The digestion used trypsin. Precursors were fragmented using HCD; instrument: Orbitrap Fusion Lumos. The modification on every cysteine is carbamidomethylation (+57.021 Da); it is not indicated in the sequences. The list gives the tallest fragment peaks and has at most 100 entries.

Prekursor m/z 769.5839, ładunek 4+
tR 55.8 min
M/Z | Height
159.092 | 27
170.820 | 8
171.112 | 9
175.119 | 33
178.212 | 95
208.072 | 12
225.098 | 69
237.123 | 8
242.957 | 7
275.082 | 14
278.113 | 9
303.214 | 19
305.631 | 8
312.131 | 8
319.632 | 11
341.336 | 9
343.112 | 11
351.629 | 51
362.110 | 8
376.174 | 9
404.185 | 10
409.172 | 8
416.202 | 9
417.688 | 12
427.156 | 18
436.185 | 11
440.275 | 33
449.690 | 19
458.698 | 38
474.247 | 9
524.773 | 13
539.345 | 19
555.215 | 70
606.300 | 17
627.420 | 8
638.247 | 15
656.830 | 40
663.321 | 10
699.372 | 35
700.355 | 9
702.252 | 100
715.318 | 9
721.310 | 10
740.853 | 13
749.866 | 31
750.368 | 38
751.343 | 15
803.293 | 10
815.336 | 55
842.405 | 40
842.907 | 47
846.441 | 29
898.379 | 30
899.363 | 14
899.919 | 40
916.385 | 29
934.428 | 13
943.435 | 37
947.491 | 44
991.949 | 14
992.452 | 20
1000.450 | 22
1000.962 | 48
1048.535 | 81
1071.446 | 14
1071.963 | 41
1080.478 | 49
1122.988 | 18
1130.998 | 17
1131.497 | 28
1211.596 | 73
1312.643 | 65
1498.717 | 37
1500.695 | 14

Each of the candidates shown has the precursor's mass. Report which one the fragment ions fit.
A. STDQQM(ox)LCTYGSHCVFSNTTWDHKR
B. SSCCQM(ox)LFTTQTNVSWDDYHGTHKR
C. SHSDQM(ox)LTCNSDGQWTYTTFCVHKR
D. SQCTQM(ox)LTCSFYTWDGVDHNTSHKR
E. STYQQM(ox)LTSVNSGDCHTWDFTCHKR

C (SHSDQM(ox)LTCNSDGQWTYTTFCVHKR).

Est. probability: 99%
Peak labels: immonium W at 159.092; y1 at 175.119; b2 at 225.098; internal CN at 275.082; b5++ at 278.113; y2 at 303.214; b3 at 312.131; b6-NH3++ at 343.112; b6++ at 351.629; internal CNS at 362.110; b4 at 427.156; y3 at 440.275; b8-H2O++ at 449.690; b8++ at 458.698; y7++ at 474.247; y8++ at 524.773; y4 at 539.345; b5 at 555.215; y9++ at 606.300; y10++ at 656.830; y5 at 699.372; b6 at 702.252; y11-H2O++ at 740.853; y11++ at 749.866; y11++ iso1 at 750.368; b7 at 815.336; y13++ at 842.405; y13++ iso1 at 842.907; y6 at 846.441; b8-H2O at 898.379; b8-NH3 at 899.363; y14++ at 899.919; b8 at 916.385; y15-H2O++ at 934.428; y15++ at 943.435; y7 at 947.491; y16-NH3++ at 991.949; y16-NH3++ iso1 at 992.452; y16++ at 1000.450; y8 at 1048.535; y17-NH3++ at 1071.963; y17++ at 1080.478; y18++ at 1130.998; y18++ iso1 at 1131.497; y9 at 1211.596; y10 at 1312.643; y11 at 1498.717